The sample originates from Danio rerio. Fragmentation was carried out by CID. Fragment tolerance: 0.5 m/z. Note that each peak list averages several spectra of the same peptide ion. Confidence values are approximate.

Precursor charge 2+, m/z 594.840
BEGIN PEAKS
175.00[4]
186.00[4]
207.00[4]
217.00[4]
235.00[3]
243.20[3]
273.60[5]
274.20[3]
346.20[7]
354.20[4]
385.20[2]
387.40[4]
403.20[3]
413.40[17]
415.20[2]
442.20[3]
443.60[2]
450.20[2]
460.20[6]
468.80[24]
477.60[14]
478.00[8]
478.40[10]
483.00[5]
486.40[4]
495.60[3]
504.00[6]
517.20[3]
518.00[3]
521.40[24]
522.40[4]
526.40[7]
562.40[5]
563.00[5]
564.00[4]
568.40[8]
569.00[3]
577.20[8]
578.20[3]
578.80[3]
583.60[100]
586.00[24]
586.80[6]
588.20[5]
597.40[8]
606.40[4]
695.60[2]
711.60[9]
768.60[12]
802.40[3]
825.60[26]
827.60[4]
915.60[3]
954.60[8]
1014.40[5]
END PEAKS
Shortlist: {"FSEGGKPVIVR": "99%"}
Theoretical neutral mass: 1187.6663 Da; Share of listed intensity explained: 60%; Residues the ladder does not order: none
Peak annotations:
  175.00 y1
  274.20 y2
  387.40 y3
  486.40 y4
  583.60 y5
  711.60 y6
  768.60 y7
  825.60 y8
  413.40 y8^2
  954.60 y9
  478.00 y9^2
  521.40 y10^2
  606.40 b6
  802.40 b8
  915.60 b9
  346.20 b3-H2O
  403.20 b4-H2O
  460.20 b5-H2O
  588.20 b6-H2O
  586.00 precursor-H2O^2